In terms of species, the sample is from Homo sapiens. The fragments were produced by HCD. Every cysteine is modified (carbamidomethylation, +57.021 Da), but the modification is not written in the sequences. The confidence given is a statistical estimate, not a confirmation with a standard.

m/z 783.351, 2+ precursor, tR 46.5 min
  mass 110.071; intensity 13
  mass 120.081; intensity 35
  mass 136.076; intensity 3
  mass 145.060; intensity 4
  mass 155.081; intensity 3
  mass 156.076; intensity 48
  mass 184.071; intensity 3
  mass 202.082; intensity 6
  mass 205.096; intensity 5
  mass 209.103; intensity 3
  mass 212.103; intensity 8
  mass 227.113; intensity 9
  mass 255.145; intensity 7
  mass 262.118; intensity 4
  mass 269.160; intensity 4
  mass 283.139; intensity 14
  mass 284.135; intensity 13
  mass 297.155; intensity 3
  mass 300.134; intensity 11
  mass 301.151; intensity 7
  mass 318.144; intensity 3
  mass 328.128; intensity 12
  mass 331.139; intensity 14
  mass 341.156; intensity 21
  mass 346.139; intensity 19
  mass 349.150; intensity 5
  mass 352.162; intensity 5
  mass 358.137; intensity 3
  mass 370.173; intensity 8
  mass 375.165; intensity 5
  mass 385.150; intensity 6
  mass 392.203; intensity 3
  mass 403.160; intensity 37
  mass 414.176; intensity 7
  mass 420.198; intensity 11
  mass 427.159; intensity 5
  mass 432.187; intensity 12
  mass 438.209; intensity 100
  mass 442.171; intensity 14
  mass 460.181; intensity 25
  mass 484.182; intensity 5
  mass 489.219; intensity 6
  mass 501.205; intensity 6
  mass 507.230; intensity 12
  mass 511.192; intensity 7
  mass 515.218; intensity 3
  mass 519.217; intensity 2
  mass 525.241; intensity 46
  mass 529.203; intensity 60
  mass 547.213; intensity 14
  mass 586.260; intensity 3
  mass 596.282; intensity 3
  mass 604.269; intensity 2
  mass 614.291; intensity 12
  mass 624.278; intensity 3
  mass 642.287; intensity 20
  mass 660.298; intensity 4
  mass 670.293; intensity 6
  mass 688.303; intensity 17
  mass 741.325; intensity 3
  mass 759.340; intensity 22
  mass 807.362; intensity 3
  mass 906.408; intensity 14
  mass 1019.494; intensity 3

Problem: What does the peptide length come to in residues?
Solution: 16 residues.

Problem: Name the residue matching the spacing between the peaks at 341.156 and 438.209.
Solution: The residue matching the gap of 97.053 is proline (P), residue mass 97.053.

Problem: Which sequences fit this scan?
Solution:
- [-17.0265]-QSFGGSLFAYSPGGAH (99%)

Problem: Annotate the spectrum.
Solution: 110.071 imm(H) | 120.081 imm(F) | 136.076 imm(Y) | 145.060 int. GS | 155.081 int. PG | 156.076 y1 | 184.071 int. GGS-H2O | 202.082 int. GGS | 205.096 int. FG | 209.103 y2-H2O | 212.103 int. PGG | 227.113 y2 | 262.118 int. FGG | 283.139 int. PGGA | 284.135 y3 | 318.144 a3 | 328.128 b3-H2O | 341.156 y4 | 346.139 b3 | 349.150 int. SFGG | 375.165 a4 | 385.150 b4-H2O | 403.160 b4 | 432.187 a5 | 438.209 y5 | 442.171 b5-H2O | 460.181 b5 | 507.230 y6-H2O | 519.217 a6 | 525.241 y6 | 529.203 b6-H2O | 547.213 b6 | 642.287 b7-H2O | 660.298 b7 | 670.293 y7-H2O | 688.303 y7 | 741.325 y8-H2O | 759.340 y8 | 807.362 b8 | 906.408 y9 | 1019.494 y10